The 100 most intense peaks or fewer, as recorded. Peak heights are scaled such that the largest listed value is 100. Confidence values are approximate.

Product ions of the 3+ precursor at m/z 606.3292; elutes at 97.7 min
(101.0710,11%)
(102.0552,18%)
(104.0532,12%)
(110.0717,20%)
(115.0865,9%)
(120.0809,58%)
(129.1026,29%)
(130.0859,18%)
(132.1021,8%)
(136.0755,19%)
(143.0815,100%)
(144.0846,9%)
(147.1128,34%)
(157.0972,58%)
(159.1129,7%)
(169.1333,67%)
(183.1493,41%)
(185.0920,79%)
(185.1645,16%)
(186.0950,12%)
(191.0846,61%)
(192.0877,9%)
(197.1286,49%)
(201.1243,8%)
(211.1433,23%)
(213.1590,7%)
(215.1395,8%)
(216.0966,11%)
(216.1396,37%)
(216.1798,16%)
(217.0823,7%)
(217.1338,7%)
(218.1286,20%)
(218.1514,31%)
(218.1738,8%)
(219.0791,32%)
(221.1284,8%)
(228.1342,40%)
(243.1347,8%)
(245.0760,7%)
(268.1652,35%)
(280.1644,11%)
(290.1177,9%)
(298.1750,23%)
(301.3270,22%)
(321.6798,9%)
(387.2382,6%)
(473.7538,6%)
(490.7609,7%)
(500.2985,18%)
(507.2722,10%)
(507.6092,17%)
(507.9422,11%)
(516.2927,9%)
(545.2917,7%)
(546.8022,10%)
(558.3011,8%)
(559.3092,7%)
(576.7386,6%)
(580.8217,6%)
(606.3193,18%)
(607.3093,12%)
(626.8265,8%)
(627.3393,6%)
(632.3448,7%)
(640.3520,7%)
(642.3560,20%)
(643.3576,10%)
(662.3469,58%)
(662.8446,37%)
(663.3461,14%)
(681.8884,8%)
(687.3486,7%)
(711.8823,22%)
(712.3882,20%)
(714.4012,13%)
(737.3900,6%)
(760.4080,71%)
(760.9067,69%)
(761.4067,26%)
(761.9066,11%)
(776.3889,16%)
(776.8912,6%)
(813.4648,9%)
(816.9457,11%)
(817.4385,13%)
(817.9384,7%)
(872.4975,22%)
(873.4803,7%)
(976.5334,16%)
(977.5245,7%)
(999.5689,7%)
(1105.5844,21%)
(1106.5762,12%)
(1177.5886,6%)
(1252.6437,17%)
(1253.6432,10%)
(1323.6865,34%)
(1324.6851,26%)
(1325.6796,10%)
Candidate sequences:
* SPLPVAFEYVRWGPAK	very strong, 99%
Chemical formula: C88H129N21O21
Explained intensity: 50%
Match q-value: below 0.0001
Source protein: Cationic amino acid transporter 2A (Atrc2, Q8R2J2)
Organism: Mus musculus
Observed mass: 1815.966 Da
Order taken from the database: S1-P2, W12-P14
Interpreted peaks: 185.0920 [b2], 760.4080 [y13++], 760.9067 [y13++ M+1], 157.0972 [a2], 120.0809 [immonium F], 662.3469 [y11++], 662.8446 [y11++ M+1], 268.1652 [internal PVA], 147.1128 [y1], 1323.6865 [y11], 218.1514 [y2], 129.1026 [y1-H2O], 1324.6851 [y11 M+1], 761.4067 [y13++ M+2], 298.1750 [b3], 711.8823 [y12++], 1105.5844 [y9], 712.3882 [y12++ M+1], 136.0755 [immonium Y], 130.0859 [y1-NH3], 102.0552 [immonium E], 507.6092 [y13+++ M+1], 1252.6437 [y10], 976.5334 [y8], 663.3461 [y11++ M+2], 714.4012 [y6], 186.0950 [b2 M+1], 761.9066 [y13++ M+3], 280.1644 [b3-H2O], 507.9422 [y13+++ M+2], 816.9457 [y14++], 507.2722 [y13+++], 1325.6796 [y11 M+2], 1253.6432 [y10 M+1], 813.4648 [y7], 558.3011 [y5], 201.1243 [y2-NH3], 626.8265 [y10++]

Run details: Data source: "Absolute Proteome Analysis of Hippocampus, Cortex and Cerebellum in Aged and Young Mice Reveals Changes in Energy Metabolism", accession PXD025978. Sampled organism(s): Mus musculus. The sample: strain: C57BL/10J; extract: SDS lysate, MED FASP LysC and trypsin digest. Proteins were subjected to digestion with trypsin. The fragmentation method was HCD, and the measurements were made on Q Exactive HF.